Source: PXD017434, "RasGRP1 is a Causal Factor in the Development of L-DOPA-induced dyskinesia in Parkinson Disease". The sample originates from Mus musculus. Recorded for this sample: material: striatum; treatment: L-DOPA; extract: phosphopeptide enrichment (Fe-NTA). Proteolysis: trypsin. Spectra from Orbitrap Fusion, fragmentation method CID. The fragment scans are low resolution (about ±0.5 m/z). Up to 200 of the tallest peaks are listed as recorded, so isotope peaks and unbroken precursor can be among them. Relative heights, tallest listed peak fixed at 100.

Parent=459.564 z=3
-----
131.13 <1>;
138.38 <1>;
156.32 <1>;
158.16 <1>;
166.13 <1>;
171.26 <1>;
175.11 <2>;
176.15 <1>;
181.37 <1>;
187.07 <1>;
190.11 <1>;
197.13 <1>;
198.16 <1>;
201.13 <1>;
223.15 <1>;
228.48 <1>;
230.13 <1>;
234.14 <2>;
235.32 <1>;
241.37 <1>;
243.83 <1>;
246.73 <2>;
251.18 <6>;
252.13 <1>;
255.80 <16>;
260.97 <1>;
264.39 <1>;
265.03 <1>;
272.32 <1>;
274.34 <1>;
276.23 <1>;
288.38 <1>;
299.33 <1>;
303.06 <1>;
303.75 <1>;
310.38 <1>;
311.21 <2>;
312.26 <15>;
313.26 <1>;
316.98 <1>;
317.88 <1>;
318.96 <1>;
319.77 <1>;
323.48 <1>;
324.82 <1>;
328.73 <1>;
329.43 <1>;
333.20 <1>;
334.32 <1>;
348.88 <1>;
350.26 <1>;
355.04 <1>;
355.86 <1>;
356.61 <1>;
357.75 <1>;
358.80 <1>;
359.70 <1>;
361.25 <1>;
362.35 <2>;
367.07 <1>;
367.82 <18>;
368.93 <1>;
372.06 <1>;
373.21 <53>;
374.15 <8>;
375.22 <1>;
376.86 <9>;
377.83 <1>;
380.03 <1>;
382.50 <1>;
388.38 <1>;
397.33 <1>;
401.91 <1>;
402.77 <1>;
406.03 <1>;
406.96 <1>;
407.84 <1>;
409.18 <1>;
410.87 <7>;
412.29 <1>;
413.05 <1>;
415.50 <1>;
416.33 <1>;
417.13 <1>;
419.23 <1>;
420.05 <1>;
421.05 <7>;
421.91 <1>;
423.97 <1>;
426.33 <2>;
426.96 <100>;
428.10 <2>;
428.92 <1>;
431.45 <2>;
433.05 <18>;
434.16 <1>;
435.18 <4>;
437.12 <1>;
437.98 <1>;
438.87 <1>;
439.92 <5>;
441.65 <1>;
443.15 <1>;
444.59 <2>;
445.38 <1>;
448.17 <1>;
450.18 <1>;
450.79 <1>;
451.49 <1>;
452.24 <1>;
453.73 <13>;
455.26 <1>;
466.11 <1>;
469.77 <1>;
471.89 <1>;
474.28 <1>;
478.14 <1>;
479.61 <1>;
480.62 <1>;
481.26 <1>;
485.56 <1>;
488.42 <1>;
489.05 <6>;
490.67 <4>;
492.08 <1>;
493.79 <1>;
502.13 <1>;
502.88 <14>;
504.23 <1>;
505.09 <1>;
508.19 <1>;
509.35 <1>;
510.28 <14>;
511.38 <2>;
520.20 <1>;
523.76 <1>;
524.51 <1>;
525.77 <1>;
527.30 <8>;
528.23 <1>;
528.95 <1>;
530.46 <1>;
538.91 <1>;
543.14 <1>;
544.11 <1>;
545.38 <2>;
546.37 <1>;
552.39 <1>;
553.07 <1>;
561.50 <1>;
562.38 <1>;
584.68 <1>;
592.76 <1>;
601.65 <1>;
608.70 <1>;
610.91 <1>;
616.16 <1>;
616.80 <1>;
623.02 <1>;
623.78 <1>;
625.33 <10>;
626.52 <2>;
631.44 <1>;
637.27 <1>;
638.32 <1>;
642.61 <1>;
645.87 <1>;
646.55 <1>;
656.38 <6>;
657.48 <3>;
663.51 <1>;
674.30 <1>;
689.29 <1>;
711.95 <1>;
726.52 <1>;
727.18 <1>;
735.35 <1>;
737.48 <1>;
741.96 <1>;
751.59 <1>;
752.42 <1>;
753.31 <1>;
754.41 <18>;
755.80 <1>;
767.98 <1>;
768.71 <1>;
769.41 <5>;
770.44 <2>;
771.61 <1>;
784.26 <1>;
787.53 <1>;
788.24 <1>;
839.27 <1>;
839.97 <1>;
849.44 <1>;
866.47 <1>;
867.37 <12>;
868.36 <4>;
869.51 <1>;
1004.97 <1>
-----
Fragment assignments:
y4++: 255.80
y5++: 312.26
y6-H2O++: 367.82
y3: 373.21
y3 M+1: 374.15
y6++: 376.86
precursor-H3PO4+++: 426.96
y8++: 490.67
b6++: 502.88
b2 or y4: 510.28
b3-H3PO4: 527.30
b3-H3PO4 M+1: 528.23
b3: 625.33
b3 M+1: 626.52
b4-H3PO4: 656.38
b4-H3PO4 M+1: 657.48
b4: 754.41
b5-H3PO4: 769.41
b5-H3PO4 M+1: 770.44
b5 or y7: 867.37
Rank 1: (+229.16)-S(+79.97)LDEIHPTR
How sure: confident, 99%
Modifications: a TMT 6/10/11-plex tag on the N-terminus and phosphorylation on S1 | Molecular formula: C53[13C]4H95N15[15N]O21P | Monoisotopic mass: 1375.6700 Da | Bond coverage: 5 of 8 | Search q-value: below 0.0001 | Source protein: Regulating synaptic membrane exocytosis protein 1 (Rims1, Q99NE5) | Location: 812-820 | Precursor neutral mass: 1375.670 Da